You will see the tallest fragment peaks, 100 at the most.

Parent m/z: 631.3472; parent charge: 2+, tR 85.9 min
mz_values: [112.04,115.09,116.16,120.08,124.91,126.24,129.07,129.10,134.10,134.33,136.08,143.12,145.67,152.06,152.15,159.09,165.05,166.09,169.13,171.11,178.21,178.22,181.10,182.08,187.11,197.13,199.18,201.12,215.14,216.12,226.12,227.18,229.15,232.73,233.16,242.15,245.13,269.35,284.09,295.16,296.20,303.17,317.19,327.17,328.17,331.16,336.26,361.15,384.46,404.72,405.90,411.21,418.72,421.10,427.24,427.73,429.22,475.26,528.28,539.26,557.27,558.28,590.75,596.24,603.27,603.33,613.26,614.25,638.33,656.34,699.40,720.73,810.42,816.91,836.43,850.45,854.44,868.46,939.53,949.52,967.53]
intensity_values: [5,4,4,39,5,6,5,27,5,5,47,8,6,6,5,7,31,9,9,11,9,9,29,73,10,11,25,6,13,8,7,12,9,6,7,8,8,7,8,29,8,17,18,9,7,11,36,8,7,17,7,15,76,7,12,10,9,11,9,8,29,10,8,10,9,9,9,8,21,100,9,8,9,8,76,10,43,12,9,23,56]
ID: VPVMTQPTLIY - 99%
Elemental formula: C59H96N12O16S
Calculated monoisotopic mass: 1260.6788 Da
Mass error: +0.8 ppm
Backbone bonds with an ion: 8 of 10
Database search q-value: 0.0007
Measured neutral mass: 1260.680 Da
Fragment annotation: 656.34 is b6+ | 836.43 is b8-H2O+ | 182.08 is y1+ | 967.53 is b9+ | 136.08 is imm(Y) | 854.44 is b8+ | 557.27 is PVMTQ internal | 295.16 is y2+ | 949.52 is b9-H2O+ | 638.33 is b6-H2O+ | 427.24 is b4+ | 197.13 is b2+ | 169.13 is a2+ | 429.22 is PVMT internal | 939.53 is a9+ | 528.28 is b5+ | 296.20 is b3+ | 361.15 is MTQ internal | 328.17 is PVM internal

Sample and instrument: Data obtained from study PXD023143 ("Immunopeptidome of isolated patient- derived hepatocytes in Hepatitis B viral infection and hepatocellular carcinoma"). The sample was sourced from Homo sapiens. HLA-I immunoprecipitation from isolated hepatocytes; peptides eluted with 0.15% TFA, 10 kDa filtered, C18/HLB desalted; nanoLC (50 cm C18, 2 h gradient) on Orbitrap Fusion Lumos, positive mode, DDA with HCD fragmentation. Experimental condition: extract: HLA-I bound peptides (immunoprecipitation). No enzymatic digestion preceded the measurement of these peptides. Spectra from Orbitrap Fusion Lumos, fragmentation method HCD.